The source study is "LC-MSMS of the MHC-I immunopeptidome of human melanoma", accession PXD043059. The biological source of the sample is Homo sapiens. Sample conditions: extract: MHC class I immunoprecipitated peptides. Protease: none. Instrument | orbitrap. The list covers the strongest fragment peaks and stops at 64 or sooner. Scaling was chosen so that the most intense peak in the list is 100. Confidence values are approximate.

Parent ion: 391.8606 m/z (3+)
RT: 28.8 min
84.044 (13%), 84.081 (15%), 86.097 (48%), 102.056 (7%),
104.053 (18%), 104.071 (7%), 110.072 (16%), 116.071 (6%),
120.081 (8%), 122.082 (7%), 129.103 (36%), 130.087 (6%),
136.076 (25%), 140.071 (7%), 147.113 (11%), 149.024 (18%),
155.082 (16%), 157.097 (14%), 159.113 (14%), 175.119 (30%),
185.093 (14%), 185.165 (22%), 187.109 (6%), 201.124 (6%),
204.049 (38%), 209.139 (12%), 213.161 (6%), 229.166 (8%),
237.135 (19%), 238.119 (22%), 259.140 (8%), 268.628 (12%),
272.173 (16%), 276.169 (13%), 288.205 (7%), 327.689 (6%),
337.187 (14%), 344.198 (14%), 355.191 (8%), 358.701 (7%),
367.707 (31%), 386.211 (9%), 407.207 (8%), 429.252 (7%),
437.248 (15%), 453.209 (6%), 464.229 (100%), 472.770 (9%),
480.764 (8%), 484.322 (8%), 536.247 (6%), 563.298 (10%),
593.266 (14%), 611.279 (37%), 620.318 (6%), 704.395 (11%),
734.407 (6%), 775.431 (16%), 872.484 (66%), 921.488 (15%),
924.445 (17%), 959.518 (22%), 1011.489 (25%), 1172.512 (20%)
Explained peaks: 175.119 -> y(1) +R, 276.169 -> y(2) +T, 407.207 -> y(3) +M, 464.229 -> y(4) +G, 563.298 -> y(5) +V, 620.318 -> y(6) +G, 237.135 -> b(2) +HV, 453.209 -> b(4) +TD, 611.279 -> b(6) +TG, 259.140 -> y(2)-NH3, 536.247 -> b(5)-H2O, 268.628 -> b(5)-H2O++, 593.266 -> b(6)-H2O, 209.139 -> a(2), 104.053 -> immonium M, 110.072 -> immonium H
Proposed sequence: HVTDTGVGMTR, near certain, 99%
Molecular formula: C47H80N16O17S | Precursor error: -0.7 ppm | Source protein: Endoplasmin (HSP90B1, P14625) | Position in protein: 146-156 | Precursor neutral mass: 1172.560 Da | Residues the ladder does not order: H1-V2, T3-D4